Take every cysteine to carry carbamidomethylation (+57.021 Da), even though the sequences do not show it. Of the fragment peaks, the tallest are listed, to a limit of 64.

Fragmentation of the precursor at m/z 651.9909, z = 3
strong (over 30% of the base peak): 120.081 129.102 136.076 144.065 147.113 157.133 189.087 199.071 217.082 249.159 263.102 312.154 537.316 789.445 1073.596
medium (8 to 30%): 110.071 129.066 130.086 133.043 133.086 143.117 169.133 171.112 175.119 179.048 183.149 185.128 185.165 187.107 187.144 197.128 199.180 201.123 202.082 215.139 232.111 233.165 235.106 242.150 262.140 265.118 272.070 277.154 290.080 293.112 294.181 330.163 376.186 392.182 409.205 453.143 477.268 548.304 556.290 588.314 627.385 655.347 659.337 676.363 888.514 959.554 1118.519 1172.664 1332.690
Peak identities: {"y1-H2O": 129.102, "y1-NH3": 130.086, "Imm-C(cam)": 133.043, "Imm-Y": 136.076, "y1": 147.113, "y3-NH3 2+": 187.107, "a2": 189.087, "b2-H2O": 199.071, "b2": 217.082, "y2": 262.140, "b3-H2O": 312.154, "b3": 330.163, "int YEC": 453.143, "y4": 477.268, "y5": 548.304, "y6-NH3": 659.337, "y6": 676.363, "y7": 789.445, "y8": 888.514, "y9": 959.554, "y10": 1073.596, "y11": 1172.664, "y12": 1332.690}
Likeliest peptide: DTLYECVNAVLQASKDK
Probability: 99%
Mods: only the fixed ones | Molecular formula: C83H136N22O30S | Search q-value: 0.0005 | Order not fixed by the main ion series: D1-T2, Y4-E5, S14-K15

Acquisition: Species listed for the study: Spodoptera frugiperda and Trichoplusia ni. Sample details: strain: Sf21; material: cells; extract: tryptic peptides, high pH reversed-phase prefractionated; method: MaxQuant Andromeda peak list, HCD FTMS. Cleavage enzyme: trypsin. Fragments with a clear isotope pattern were recalculated as singly charged ions.